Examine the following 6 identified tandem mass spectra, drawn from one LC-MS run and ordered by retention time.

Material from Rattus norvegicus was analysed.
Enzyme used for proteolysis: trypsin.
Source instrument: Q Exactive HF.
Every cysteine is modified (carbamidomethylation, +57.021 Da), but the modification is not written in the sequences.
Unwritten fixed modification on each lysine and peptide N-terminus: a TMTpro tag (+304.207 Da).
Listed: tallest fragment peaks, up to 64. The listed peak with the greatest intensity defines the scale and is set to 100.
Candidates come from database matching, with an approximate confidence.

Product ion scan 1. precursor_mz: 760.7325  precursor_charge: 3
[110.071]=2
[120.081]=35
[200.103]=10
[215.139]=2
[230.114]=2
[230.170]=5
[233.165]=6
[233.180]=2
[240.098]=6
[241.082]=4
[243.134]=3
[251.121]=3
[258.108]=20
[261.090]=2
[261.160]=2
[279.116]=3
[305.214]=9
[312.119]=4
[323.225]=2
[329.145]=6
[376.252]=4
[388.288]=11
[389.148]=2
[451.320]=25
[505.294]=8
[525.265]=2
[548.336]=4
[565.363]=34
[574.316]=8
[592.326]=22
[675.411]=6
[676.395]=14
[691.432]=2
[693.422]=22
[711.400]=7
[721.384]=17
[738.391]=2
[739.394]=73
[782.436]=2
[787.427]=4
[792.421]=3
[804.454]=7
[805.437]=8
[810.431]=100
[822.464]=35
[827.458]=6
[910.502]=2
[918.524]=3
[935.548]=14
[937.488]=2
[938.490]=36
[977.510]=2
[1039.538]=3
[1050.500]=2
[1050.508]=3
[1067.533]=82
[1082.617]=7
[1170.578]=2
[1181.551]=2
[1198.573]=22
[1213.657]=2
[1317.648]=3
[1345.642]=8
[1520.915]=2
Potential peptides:
* AESFAQEMFIEQNK (99%)
Mods: only the fixed ones; Formula: C89[13C]14H160N20[15N]4O31S; Calculated mass: 2279.1753 Da; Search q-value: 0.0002; Protein: Shootin-1 (Shtn1, A0MZ67); Protein positions: 231-244
What each peak is:
[110.071]=2 = unknown
[120.081]=35 = imm(F)
[200.103]=10 = internal-AQ
[215.139]=2 = internal-IE-CO
[230.114]=2 = internal-QE-CO
[230.170]=5 = unknown
[233.165]=6 = internal-FI-CO
[233.180]=2 = unknown
[240.098]=6 = internal-QE-H2O
[241.082]=4 = unknown
[243.134]=3 = internal-IE
[251.121]=3 = internal-MF-CO
[258.108]=20 = internal-QE
[261.090]=2 = internal-EM
[261.160]=2 = internal-FI
[279.116]=3 = internal-MF
[305.214]=9 = whole tag
[312.119]=4 = unknown
[323.225]=2 = unknown
[329.145]=6 = internal-AQE
[376.252]=4 = b1
[388.288]=11 = unknown
[389.148]=2 = internal-QEM
[451.320]=25 = y1
[505.294]=8 = b2
[525.265]=2 = unknown
[548.336]=4 = y2-NH3
[565.363]=34 = y2
[574.316]=8 = b3-H2O
[592.326]=22 = b3
[675.411]=6 = y3-H2O
[676.395]=14 = y3-NH3
[691.432]=2 = unknown
[693.422]=22 = y3
[711.400]=7 = a4
[721.384]=17 = b4-H2O
[738.391]=2 = unknown
[739.394]=73 = b4
[782.436]=2 = a5
[787.427]=4 = unknown
[792.421]=3 = b5-H2O
[804.454]=7 = y4-H2O
[805.437]=8 = y4-NH3
[810.431]=100 = b5
[822.464]=35 = y4
[827.458]=6 = unknown
[910.502]=2 = unknown
[918.524]=3 = y5-NH3
[935.548]=14 = y5
[937.488]=2 = unknown
[938.490]=36 = b6
[977.510]=2 = unknown
[1039.538]=3 = a7
[1050.500]=2 = unknown
[1050.508]=3 = b7-NH3
[1067.533]=82 = b7
[1082.617]=7 = y6
[1170.578]=2 = a8
[1181.551]=2 = b8-NH3
[1198.573]=22 = b8
[1213.657]=2 = y7
[1317.648]=3 = a9
[1345.642]=8 = b9
[1520.915]=2 = unknown

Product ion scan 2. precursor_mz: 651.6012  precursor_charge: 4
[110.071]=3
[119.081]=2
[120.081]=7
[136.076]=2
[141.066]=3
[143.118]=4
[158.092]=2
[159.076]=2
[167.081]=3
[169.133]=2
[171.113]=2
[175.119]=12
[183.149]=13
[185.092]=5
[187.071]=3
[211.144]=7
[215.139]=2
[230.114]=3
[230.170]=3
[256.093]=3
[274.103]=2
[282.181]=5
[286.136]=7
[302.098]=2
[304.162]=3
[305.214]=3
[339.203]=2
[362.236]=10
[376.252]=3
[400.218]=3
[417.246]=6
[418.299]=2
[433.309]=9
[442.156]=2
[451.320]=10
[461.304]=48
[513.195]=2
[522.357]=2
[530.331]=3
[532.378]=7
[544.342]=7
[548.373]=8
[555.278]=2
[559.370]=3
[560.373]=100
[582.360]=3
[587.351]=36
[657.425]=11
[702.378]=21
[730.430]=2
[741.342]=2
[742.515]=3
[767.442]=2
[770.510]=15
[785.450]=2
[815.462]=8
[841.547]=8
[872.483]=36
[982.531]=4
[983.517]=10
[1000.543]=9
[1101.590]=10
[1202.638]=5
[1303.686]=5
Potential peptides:
* GVVPLAGTDGETTTQGLDGLLER (99%)
Mods: only the fixed ones; Formula: C105[13C]7H188N28[15N]2O40; Calculated mass: 2602.3775 Da; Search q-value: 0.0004; Protein: Fructose-bisphosphate aldolase C (Aldoc, P09117); Protein positions: 112-134
What each peak is:
[110.071]=3 = unknown
[119.081]=2 = unknown
[120.081]=7 = unknown
[136.076]=2 = unknown
[141.066]=3 = internal-GT-H2O
[143.118]=4 = internal-GL-CO
[158.092]=2 = y1-NH3
[159.076]=2 = internal-GT
[167.081]=3 = unknown
[169.133]=2 = unknown
[171.113]=2 = internal-GL
[175.119]=12 = y1
[183.149]=13 = internal-PL-CO
[185.092]=5 = unknown
[187.071]=3 = internal-GE
[211.144]=7 = internal-PL
[215.139]=2 = unknown
[230.114]=3 = internal-TQ
[230.170]=3 = unknown
[256.093]=3 = internal-GTD-H2O
[274.103]=2 = internal-GTD
[282.181]=5 = internal-PLA
[286.136]=7 = unknown
[302.098]=2 = internal-DGE
[304.162]=3 = y2
[305.214]=3 = whole tag
[339.203]=2 = internal-PLAG
[362.236]=10 = b1
[376.252]=3 = unknown
[400.218]=3 = y3-NH3
[417.246]=6 = y3
[418.299]=2 = unknown
[433.309]=9 = a2
[442.156]=2 = unknown
[451.320]=10 = unknown
[461.304]=48 = b2
[513.195]=2 = unknown
[522.357]=2 = unknown
[530.331]=3 = y4
[532.378]=7 = a3
[544.342]=7 = unknown
[548.373]=8 = unknown
[555.278]=2 = internal-PLAGTD
[559.370]=3 = unknown
[560.373]=100 = b3
[582.360]=3 = unknown
[587.351]=36 = y5
[657.425]=11 = b4
[702.378]=21 = y6
[730.430]=2 = unknown
[741.342]=2 = unknown
[742.515]=3 = a5
[767.442]=2 = unknown
[770.510]=15 = b5
[785.450]=2 = unknown
[815.462]=8 = y7
[841.547]=8 = b6
[872.483]=36 = y8
[982.531]=4 = y9-H2O
[983.517]=10 = y9-NH3
[1000.543]=9 = y9
[1101.590]=10 = y10
[1202.638]=5 = y11
[1303.686]=5 = y12

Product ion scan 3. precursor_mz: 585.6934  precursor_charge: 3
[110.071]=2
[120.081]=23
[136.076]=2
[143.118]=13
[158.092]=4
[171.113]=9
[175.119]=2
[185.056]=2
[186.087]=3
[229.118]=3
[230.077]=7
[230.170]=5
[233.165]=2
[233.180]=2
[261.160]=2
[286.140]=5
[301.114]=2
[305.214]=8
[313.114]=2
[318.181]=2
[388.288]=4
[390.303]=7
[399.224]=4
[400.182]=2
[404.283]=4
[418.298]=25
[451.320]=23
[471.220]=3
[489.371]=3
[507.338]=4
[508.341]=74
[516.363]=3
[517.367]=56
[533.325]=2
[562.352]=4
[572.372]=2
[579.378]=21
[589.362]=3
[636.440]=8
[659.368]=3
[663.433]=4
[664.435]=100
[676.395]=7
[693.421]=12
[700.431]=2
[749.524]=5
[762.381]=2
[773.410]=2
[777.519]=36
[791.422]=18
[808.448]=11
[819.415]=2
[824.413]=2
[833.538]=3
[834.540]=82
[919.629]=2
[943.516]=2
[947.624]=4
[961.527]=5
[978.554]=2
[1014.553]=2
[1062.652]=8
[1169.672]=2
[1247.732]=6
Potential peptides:
* LVFLGLDNAGK (99%)
Mods: only the fixed ones; Formula: C69[13C]14H137N15[15N]4O21; Calculated mass: 1754.0588 Da; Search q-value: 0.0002
What each peak is:
[110.071]=2 = unknown
[120.081]=23 = imm(F)
[136.076]=2 = unknown
[143.118]=13 = internal-LG-CO
[158.092]=4 = internal-NA-CO
[171.113]=9 = internal-LG
[175.119]=2 = unknown
[185.056]=2 = unknown
[186.087]=3 = internal-NA
[229.118]=3 = internal-LD
[230.077]=7 = internal-DN
[230.170]=5 = unknown
[233.165]=2 = internal-FL-CO
[233.180]=2 = unknown
[261.160]=2 = internal-FL
[286.140]=5 = internal-GLD
[301.114]=2 = internal-DNA
[305.214]=8 = whole tag
[313.114]=2 = unknown
[318.181]=2 = internal-FLG
[388.288]=4 = unknown
[390.303]=7 = a1
[399.224]=4 = internal-LGLD
[400.182]=2 = internal-GLDN
[404.283]=4 = unknown
[418.298]=25 = b1
[451.320]=23 = y1
[471.220]=3 = unknown
[489.371]=3 = a2
[507.338]=4 = unknown
[508.341]=74 = y2
[516.363]=3 = unknown
[517.367]=56 = b2
[533.325]=2 = unknown
[562.352]=4 = y3-NH3
[572.372]=2 = unknown
[579.378]=21 = y3
[589.362]=3 = unknown
[636.440]=8 = a3
[659.368]=3 = unknown
[663.433]=4 = unknown
[664.435]=100 = b3
[676.395]=7 = y4-NH3
[693.421]=12 = y4
[700.431]=2 = unknown
[749.524]=5 = a4
[762.381]=2 = unknown
[773.410]=2 = unknown
[777.519]=36 = b4
[791.422]=18 = y5-NH3
[808.448]=11 = y5
[819.415]=2 = unknown
[824.413]=2 = unknown
[833.538]=3 = unknown
[834.540]=82 = b5
[919.629]=2 = a6
[943.516]=2 = unknown
[947.624]=4 = b6
[961.527]=5 = y7-NH3
[978.554]=2 = y7
[1014.553]=2 = unknown
[1062.652]=8 = b7
[1169.672]=2 = unknown
[1247.732]=6 = b9

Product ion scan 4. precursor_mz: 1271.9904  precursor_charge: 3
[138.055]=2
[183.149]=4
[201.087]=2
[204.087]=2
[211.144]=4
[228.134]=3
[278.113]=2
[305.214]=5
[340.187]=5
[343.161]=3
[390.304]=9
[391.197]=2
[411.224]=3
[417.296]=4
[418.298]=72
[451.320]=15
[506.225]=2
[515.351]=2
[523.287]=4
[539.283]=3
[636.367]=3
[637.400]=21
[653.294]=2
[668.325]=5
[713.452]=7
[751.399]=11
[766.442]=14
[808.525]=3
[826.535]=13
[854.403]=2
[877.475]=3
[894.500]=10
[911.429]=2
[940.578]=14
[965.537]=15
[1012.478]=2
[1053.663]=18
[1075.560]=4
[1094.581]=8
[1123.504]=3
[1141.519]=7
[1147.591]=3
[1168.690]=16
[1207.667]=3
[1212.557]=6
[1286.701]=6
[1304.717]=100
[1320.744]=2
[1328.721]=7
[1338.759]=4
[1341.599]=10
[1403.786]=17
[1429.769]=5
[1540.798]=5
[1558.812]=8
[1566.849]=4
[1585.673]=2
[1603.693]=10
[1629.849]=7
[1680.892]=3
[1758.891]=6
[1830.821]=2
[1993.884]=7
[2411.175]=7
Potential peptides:
* LPPTLNLDCTEAEFDLNYVPLEAQEWK (99%)
Mods: only the fixed ones; Formula: C161[13C]14H267N35[15N]4O53S; Calculated mass: 3812.9468 Da; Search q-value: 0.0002; Protein: 3-oxoacyl-[acyl-carrier-protein] synthase, mitochondrial (Oxsm, G3V6R7); Protein positions: 404-430
What each peak is:
[138.055]=2 = unknown
[183.149]=4 = internal-PL-CO
[201.087]=2 = internal-EA
[204.087]=2 = unknown
[211.144]=4 = internal-PL
[228.134]=3 = internal-LN
[278.113]=2 = internal-NY
[305.214]=5 = whole tag
[340.187]=5 = internal-PLE
[343.161]=3 = internal-NLD
[390.304]=9 = a1
[391.197]=2 = internal-LNY
[411.224]=3 = internal-PLEA
[417.296]=4 = unknown
[418.298]=72 = b1
[451.320]=15 = y1
[506.225]=2 = internal-DLNY
[515.351]=2 = b2
[523.287]=4 = internal-PPTLN
[539.283]=3 = y6-NH3^2+
[636.367]=3 = unknown
[637.400]=21 = y2
[653.294]=2 = unknown
[668.325]=5 = internal-PLEAQE
[713.452]=7 = b4
[751.399]=11 = unknown
[766.442]=14 = y3
[808.525]=3 = b5-H2O
[826.535]=13 = b5
[854.403]=2 = unknown
[877.475]=3 = y4-NH3
[894.500]=10 = y4
[911.429]=2 = unknown
[940.578]=14 = b6
[965.537]=15 = y5
[1012.478]=2 = unknown
[1053.663]=18 = b7
[1075.560]=4 = unknown
[1094.581]=8 = y6
[1123.504]=3 = unknown
[1141.519]=7 = unknown
[1147.591]=3 = unknown
[1168.690]=16 = b8
[1207.667]=3 = y7
[1212.557]=6 = unknown
[1286.701]=6 = y8-H2O
[1304.717]=100 = y8
[1320.744]=2 = unknown
[1328.721]=7 = b9
[1338.759]=4 = unknown
[1341.599]=10 = unknown
[1403.786]=17 = y9
[1429.769]=5 = b10
[1540.798]=5 = b11-H2O
[1558.812]=8 = b11
[1566.849]=4 = y10
[1585.673]=2 = unknown
[1603.693]=10 = unknown
[1629.849]=7 = b12
[1680.892]=3 = y11
[1758.891]=6 = b13
[1830.821]=2 = unknown
[1993.884]=7 = unknown
[2411.175]=7 = b18

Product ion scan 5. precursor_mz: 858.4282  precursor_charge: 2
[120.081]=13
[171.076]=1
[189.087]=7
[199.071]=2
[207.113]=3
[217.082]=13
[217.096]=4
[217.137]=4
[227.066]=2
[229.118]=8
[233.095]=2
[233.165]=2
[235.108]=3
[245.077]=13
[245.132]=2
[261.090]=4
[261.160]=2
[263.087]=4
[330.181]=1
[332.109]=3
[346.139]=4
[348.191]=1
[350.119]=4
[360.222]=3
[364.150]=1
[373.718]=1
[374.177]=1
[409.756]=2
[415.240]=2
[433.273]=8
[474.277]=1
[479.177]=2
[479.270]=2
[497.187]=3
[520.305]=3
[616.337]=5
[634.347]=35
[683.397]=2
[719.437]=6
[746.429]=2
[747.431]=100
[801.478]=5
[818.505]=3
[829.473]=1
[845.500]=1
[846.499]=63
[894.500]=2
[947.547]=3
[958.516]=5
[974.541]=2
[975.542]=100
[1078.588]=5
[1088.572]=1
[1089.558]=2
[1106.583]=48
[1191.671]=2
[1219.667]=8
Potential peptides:
* QSNLVEMIFSED (99%)
Mods: only the fixed ones; Formula: C68[13C]7H119N15[15N]2O26S; Calculated mass: 1714.8408 Da; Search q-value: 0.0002; Protein: Thioredoxin domain-containing protein 17 (Txndc17, B0K010); Protein positions: 112-123
What each peak is:
[120.081]=13 = imm(F)
[171.076]=1 = unknown
[189.087]=7 = internal-SE-CO
[199.071]=2 = internal-SE-H2O
[207.113]=3 = internal-FS-CO
[217.082]=13 = internal-SE
[217.096]=4 = internal-FS-H2O
[217.137]=4 = internal-MI-CO
[227.066]=2 = unknown
[229.118]=8 = internal-VE
[233.095]=2 = internal-EM-CO
[233.165]=2 = internal-IF-CO
[235.108]=3 = internal-FS
[245.077]=13 = y2-H2O
[245.132]=2 = internal-MI
[261.090]=4 = internal-EM
[261.160]=2 = internal-IF
[263.087]=4 = y2
[330.181]=1 = internal-IFS-H2O
[332.109]=3 = y3-H2O
[346.139]=4 = internal-FSE-H2O
[348.191]=1 = internal-IFS
[350.119]=4 = y3
[360.222]=3 = unknown
[364.150]=1 = internal-FSE
[373.718]=1 = unknown
[374.177]=1 = internal-EMI
[409.756]=2 = unknown
[415.240]=2 = unknown
[433.273]=8 = b1
[474.277]=1 = unknown
[479.177]=2 = y4-H2O
[479.270]=2 = unknown
[497.187]=3 = y4
[520.305]=3 = b2
[616.337]=5 = b3-H2O
[634.347]=35 = b3
[683.397]=2 = unknown
[719.437]=6 = a4
[746.429]=2 = unknown
[747.431]=100 = b4
[801.478]=5 = unknown
[818.505]=3 = a5
[829.473]=1 = b5-NH3
[845.500]=1 = unknown
[846.499]=63 = b5
[894.500]=2 = unknown
[947.547]=3 = a6
[958.516]=5 = b6-NH3
[974.541]=2 = unknown
[975.542]=100 = b6
[1078.588]=5 = a7
[1088.572]=1 = b7-H2O
[1089.558]=2 = b7-NH3
[1106.583]=48 = b7
[1191.671]=2 = a8
[1219.667]=8 = b8

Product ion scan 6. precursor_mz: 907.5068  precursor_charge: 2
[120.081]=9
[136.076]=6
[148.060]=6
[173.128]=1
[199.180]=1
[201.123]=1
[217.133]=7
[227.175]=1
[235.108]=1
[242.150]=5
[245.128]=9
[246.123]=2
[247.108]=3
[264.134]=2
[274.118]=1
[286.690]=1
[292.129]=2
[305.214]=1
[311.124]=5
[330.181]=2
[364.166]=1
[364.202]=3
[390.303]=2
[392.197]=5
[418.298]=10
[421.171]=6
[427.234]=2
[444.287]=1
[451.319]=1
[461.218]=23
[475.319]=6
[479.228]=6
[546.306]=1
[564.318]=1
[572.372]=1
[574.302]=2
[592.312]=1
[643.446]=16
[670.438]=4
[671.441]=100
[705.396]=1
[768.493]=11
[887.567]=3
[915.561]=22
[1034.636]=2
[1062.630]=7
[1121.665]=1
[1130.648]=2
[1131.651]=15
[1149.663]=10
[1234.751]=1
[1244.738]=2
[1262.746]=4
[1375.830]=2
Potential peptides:
* LGPVPFFSLLQYE (99%)
Mods: only the fixed ones; Formula: C83[13C]7H133N15[15N]2O22; Calculated mass: 1812.9987 Da; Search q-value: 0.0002
What each peak is:
[120.081]=9 = imm(F)
[136.076]=6 = imm(Y)
[148.060]=6 = y1
[173.128]=1 = internal-SL-CO
[199.180]=1 = internal-LL-CO
[201.123]=1 = internal-SL
[217.133]=7 = internal-PF-CO
[227.175]=1 = internal-LL
[235.108]=1 = internal-FS
[242.150]=5 = internal-LQ
[245.128]=9 = internal-PF
[246.123]=2 = unknown
[247.108]=3 = unknown
[264.134]=2 = internal-QY-CO
[274.118]=1 = unknown
[286.690]=1 = unknown
[292.129]=2 = internal-QY
[305.214]=1 = whole tag
[311.124]=5 = y2
[330.181]=2 = unknown
[364.166]=1 = unknown
[364.202]=3 = unknown
[390.303]=2 = a1
[392.197]=5 = internal-PFF
[418.298]=10 = b1
[421.171]=6 = y3-H2O
[427.234]=2 = unknown
[444.287]=1 = unknown
[451.319]=1 = unknown
[461.218]=23 = unknown
[475.319]=6 = b2
[479.228]=6 = internal-PFFS
[546.306]=1 = unknown
[564.318]=1 = unknown
[572.372]=1 = b3
[574.302]=2 = unknown
[592.312]=1 = internal-PFFSL
[643.446]=16 = a4
[670.438]=4 = unknown
[671.441]=100 = b4
[705.396]=1 = internal-PFFSLL
[768.493]=11 = b5
[887.567]=3 = a6
[915.561]=22 = b6
[1034.636]=2 = a7
[1062.630]=7 = b7
[1121.665]=1 = a8
[1130.648]=2 = unknown
[1131.651]=15 = b8-H2O
[1149.663]=10 = b8
[1234.751]=1 = a9
[1244.738]=2 = b9-H2O
[1262.746]=4 = b9
[1375.830]=2 = b10